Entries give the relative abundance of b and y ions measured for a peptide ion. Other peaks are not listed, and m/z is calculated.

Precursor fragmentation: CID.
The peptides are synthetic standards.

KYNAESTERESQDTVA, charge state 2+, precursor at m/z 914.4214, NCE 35
1536.677 = 5 y14+; 1423.645 = 2 b12+; 1422.634 = 4 y13+; 1351.597 = 3 y12+; 1295.586 = 2 b11+; 1222.555 = 10 y11+; 1208.554 = 3 b10+; 1135.523 = 3 y10+; 1079.512 = 2 b9+; 1034.475 = 4 y9+
923.411 = 1 b8+; 905.432 = 8 y8+; 869.898 = 100 b15++; 850.374 = 13 y15++; 820.363 = 26 b14++; 794.368 = 4 b7+; 769.840 = 37 b13++; 712.326 = 8 b12++; 620.289 = 2 y6+; 606.288 = 4 b5+
568.265 = 1 y10++; 540.259 = 1 b9++; 453.220 = 1 y8++

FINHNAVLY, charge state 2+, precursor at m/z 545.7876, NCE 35
909.494 = 100 b8+; 830.416 = 3 y7+; 796.410 = 94 b7+; 697.342 = 6 b6+; 626.305 = 1 b5+; 455.251 = 69 b8++; 415.711 = 1 y7++; 398.709 = 14 b7++; 394.234 = 3 y3+; 295.165 = 50 y2+
182.081 = 31 y1+

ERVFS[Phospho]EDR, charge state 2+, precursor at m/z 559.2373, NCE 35
988.425 = 12 y7+; 943.356 = 38 b7+; 832.324 = 16 y6+; 828.329 = 38 b6+; 733.255 = 24 y5+; 699.286 = 22 b5+; 586.187 = 22 y4+; 532.288 = 100 b4+; 494.716 = 61 y7++; 472.181 = 30 b7++
419.188 = 73 y3+; 416.665 = 21 y6++; 385.219 = 57 b3+; 367.131 = 39 y5++; 350.147 = 6 b5++; 293.597 = 5 y4++; 290.146 = 82 y2+; 286.151 = 10 b2+; 266.648 = 5 b4++; 175.119 = 82 y1+

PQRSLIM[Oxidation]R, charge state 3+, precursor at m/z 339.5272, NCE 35
582.336 = 1 b5+; 460.261 = 20 y7++; 435.238 = 3 y3+; 396.231 = 4 y6++; 322.154 = 4 y2+; 318.181 = 100 y5++; 291.672 = 3 b5++; 226.119 = 1 b2+

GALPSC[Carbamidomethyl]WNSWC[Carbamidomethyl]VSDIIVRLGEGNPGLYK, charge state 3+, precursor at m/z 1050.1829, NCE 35
1454.199 = 100 y25++; 1405.673 = 20 y24++; 1363.644 = 20 b25++; 1362.157 = 20 y23++; 1302.716 = 40 y12+; 1282.142 = 47 y22++; 1189.102 = 40 y21++; 1132.081 = 27 y20++; 1088.565 = 20 y19++; 995.525 = 27 y18++
934.463 = 7 y9+; 915.510 = 13 y17++; 865.975 = 13 y16++; 772.345 = 7 b7+; 764.946 = 7 y14++; 651.862 = 20 y12++

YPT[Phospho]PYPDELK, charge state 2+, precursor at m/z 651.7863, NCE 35
1156.460 = 14 b9+; 1139.502 = 2 y9+; 1043.376 = 16 b8+; 1042.449 = 4 y8+; 914.333 = 12 b7+; 861.435 = 100 y7+; 799.306 = 11 b6+; 764.383 = 10 y6+; 702.253 = 15 b5+; 601.319 = 48 y5+
570.255 = 47 y9++; 539.190 = 19 b4+; 521.728 = 21 y8++; 504.266 = 29 y4+; 442.137 = 64 b3+; 431.221 = 4 y7++; 389.239 = 14 y3+; 382.695 = 3 y6++; 301.163 = 5 y5++; 261.123 = 22 b2+
260.197 = 19 y2+

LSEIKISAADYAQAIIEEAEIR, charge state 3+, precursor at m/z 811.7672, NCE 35
1574.842 = 2 b15+; 1461.758 = 3 b14+; 1390.721 = 3 b13+; 1262.663 = 8 b12+; 1242.669 = 2 y11+; 1191.626 = 6 b11+; 1171.632 = 8 y10+; 1130.091 = 63 b21++; 1117.089 = 3 y20++; 1073.549 = 69 b20++
1052.568 = 3 y19++; 1043.573 = 25 y9+; 1028.562 = 8 b10+; 1009.028 = 69 b19++; 996.026 = 5 y18++; 973.509 = 66 b18++; 972.536 = 52 y8+; 931.978 = 2 y17++; 913.535 = 7 b9+; 908.988 = 43 b17++
875.436 = 2 y16++; 859.452 = 100 y7+; 844.467 = 42 b16++; 842.498 = 5 b8+; 831.920 = 2 y15++; 796.402 = 5 y14++; 787.925 = 82 b15++; 771.461 = 7 b7+; 760.883 = 3 y13++; 746.368 = 75 y6+
731.383 = 53 b14++; 703.370 = 3 y12++; 695.864 = 17 b13++; 684.429 = 8 b6+; 631.835 = 6 b12++; 621.838 = 3 y11++; 617.325 = 42 y5+; 596.316 = 5 b11++; 586.320 = 7 y10++; 571.345 = 8 b5+
522.290 = 2 y9++; 514.785 = 2 b10++; 488.283 = 25 y4+; 486.772 = 1 y8++; 443.250 = 4 b4+; 430.230 = 1 y7++; 417.246 = 32 y3+; 330.166 = 2 b3+; 288.203 = 17 y2+

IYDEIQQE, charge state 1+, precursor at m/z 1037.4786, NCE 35
924.395 = 2 y7+; 890.425 = 100 b7+; 762.367 = 69 b6+; 761.331 = 14 y6+; 646.304 = 5 y5+; 634.308 = 37 b5+; 521.224 = 24 b4+; 517.262 = 9 y4+; 404.178 = 21 y3+; 392.182 = 5 b3+

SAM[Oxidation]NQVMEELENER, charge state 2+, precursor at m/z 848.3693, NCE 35
1521.620 = 5 b13+; 1392.577 = 6 b12+; 1390.627 = 14 y11+; 1278.534 = 16 b11+; 1276.584 = 9 y10+; 1149.491 = 32 b10+; 1148.525 = 49 y9+; 1049.457 = 100 y8+; 1036.407 = 16 b9+; 918.416 = 48 y7+
907.365 = 11 b8+; 804.853 = 5 y13++; 789.374 = 35 y6+; 778.322 = 11 b7+; 769.335 = 26 y12++; 660.331 = 31 y5+; 647.282 = 21 b6+; 574.766 = 1 y9++; 548.213 = 20 b5+; 547.247 = 36 y4+
420.155 = 4 b4+; 418.204 = 23 y3+; 304.162 = 5 y2+

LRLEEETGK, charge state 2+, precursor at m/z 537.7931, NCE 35
928.473 = 48 b8+; 871.452 = 37 b7+; 805.394 = 27 y7+; 770.404 = 100 b6+; 692.310 = 5 y6+; 641.362 = 50 b5+; 563.267 = 18 y5+; 512.319 = 29 b4+; 481.251 = 4 y8++; 464.740 = 2 b8++
436.230 = 1 b7++; 434.225 = 21 y4+; 383.277 = 3 b3+; 305.182 = 52 y3+; 270.192 = 9 b2+; 204.134 = 18 y2+